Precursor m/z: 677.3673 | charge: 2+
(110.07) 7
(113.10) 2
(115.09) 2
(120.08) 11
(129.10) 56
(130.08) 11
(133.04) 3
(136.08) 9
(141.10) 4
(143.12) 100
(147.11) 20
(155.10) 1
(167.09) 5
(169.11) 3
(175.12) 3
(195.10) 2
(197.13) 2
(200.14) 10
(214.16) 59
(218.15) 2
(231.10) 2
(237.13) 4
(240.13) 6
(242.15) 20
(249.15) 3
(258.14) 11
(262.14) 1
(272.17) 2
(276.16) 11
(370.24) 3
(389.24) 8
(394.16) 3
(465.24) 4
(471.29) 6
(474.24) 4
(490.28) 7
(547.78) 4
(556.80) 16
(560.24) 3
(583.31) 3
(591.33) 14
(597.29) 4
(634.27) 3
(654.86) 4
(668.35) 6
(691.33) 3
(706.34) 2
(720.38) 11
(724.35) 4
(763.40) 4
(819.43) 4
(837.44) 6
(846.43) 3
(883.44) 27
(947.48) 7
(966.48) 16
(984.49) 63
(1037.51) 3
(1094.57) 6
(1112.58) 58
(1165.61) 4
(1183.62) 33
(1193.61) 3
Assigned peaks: y1-H2O at 129.10, immonium Y at 136.08, a1 at 143.12, y1 at 147.11, int AK at 200.14, a2 at 214.16, b2 at 242.15, y2-H2O at 258.14, y2 at 276.16, b3 at 370.24, y3 at 389.24, int TYE at 394.16, b4 at 471.29, b8-H2O^2 at 474.24, y4 at 490.28, y9-H2O^2 at 547.78, y9^2 at 556.80, y10-H2O^2 at 583.31, y5 at 591.33, y6 at 720.38, b6 at 763.40, b7-H2O at 846.43, y7 at 883.44, b8-H2O at 947.48, y8-H2O at 966.48, y8 at 984.49, y9-H2O at 1094.57, y9 at 1112.58, y10-H2O at 1165.61, y10 at 1183.62
First choice: (+57.02)-LAKTYETTLEK, 75%; else another sequence or form, 25%

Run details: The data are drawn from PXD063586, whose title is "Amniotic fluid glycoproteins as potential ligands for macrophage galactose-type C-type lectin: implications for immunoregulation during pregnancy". Sample species: Homo sapiens. The protein sample was treated with trypsin for digestion. Tandem mass spectra were obtained on Orbitrap Exploris 480.